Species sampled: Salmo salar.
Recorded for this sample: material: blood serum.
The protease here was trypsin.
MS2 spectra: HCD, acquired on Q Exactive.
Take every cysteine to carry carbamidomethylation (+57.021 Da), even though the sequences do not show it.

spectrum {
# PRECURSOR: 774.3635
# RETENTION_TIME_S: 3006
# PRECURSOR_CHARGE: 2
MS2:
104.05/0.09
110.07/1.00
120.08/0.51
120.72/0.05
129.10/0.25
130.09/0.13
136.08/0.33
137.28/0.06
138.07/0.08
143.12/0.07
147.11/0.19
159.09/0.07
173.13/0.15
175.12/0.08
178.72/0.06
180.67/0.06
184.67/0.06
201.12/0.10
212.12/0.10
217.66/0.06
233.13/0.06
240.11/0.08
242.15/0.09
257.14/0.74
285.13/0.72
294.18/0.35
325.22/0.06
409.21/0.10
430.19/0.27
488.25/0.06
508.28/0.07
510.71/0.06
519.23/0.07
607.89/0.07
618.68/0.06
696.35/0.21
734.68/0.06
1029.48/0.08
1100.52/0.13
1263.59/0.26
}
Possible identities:
1. HFYASEGFTVDFK: 99%
Monoisotopic mass: 1546.7092 Da
Precursor mass error: +2.1 ppm
Bonds covered: 7 of 12
Neutral mass: 1546.712 Da
Assignments:
  147.11 y1
  294.18 y2
  409.21 y3
  508.28 y4
  1029.48 y9
  1100.52 y10
  1263.59 y11
  285.13 b2
  519.23 b4
  129.10 y1-H2O
  130.09 y1-NH3
  430.19 b3-H2O
  257.14 a2
  173.13 internal TV-CO
  201.12 internal TV
  110.07 imm H
  120.08 imm F
  136.08 imm Y